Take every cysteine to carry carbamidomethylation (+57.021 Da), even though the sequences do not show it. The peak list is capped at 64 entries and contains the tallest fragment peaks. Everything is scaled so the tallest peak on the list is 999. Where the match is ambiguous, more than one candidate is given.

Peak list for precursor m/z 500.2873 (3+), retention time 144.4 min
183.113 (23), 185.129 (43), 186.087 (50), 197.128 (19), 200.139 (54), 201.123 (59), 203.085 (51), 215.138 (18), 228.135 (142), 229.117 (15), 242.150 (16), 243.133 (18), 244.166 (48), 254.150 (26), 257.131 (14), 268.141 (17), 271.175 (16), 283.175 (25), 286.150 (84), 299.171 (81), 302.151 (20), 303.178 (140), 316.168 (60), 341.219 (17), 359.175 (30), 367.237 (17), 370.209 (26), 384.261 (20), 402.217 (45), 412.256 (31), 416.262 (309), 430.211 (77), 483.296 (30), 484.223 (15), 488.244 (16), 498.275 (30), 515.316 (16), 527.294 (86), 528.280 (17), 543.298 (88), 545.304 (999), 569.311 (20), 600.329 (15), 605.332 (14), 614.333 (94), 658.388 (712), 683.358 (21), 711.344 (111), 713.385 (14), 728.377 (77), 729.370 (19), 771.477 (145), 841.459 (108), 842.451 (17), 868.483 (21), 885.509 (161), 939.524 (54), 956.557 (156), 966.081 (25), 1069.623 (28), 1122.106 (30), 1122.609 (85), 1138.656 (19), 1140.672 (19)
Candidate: AGVMALANLLQ(+0.98)IQR (very strong)
Modified residues: deamidation on Q11
Elemental formula: C65H115N19O19S
Calculated monoisotopic mass: 1497.8337 Da
Share of listed intensity explained: 85%
Measured neutral mass: 1497.840 Da
Assignments:
183.113 23 none
185.129 43 internal-AL
186.087 50 internal-AN
197.128 19 none
200.139 54 a3
201.123 59 none
203.085 51 internal-MA
215.138 18 internal-LQ(+0.98)-CO
228.135 142 b3
229.117 15 none
242.150 16 internal-IQ
243.133 18 internal-LQ(+0.98)
244.166 48 none
254.150 26 none
257.131 14 none
268.141 17 none
271.175 16 none
283.175 25 none
286.150 84 y2-NH3
299.171 81 internal-LAN
302.151 20 internal-VMA
303.178 140 y2
316.168 60 internal-MAL
341.219 17 internal-NLL
359.175 30 b4
367.237 17 none
370.209 26 internal-ALAN
384.261 20 none
402.217 45 a5
412.256 31 internal-LANL
416.262 309 y3
430.211 77 b5
483.296 30 none
484.223 15 none
488.244 16 none
498.275 30 none
515.316 16 none
527.294 86 y4-H2O
528.280 17 y4-NH3
543.298 88 b6
545.304 999 y4
569.311 20 none
600.329 15 none
605.332 14 none
614.333 94 b7
658.388 712 y5
683.358 21 none
711.344 111 b8-NH3
713.385 14 none
728.377 77 b8
729.370 19 none
771.477 145 y6
841.459 108 b9
842.451 17 none
868.483 21 y7-NH3
885.509 161 y7
939.524 54 y8-NH3
956.557 156 y8
966.081 25 none
1069.623 28 none
1122.106 30 none
1122.609 85 none
1138.656 19 none
1140.672 19 y10

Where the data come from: The sample comes from Homo sapiens. Sample conditions: run type: fraction series; material: cell lysate tryptic digest; method: 2D SCX-RP UHPLC-MS/MS, long gradients; fraction: SCX 50 mM salt step. The sample was digested using trypsin. Fragment ions were generated by HCD.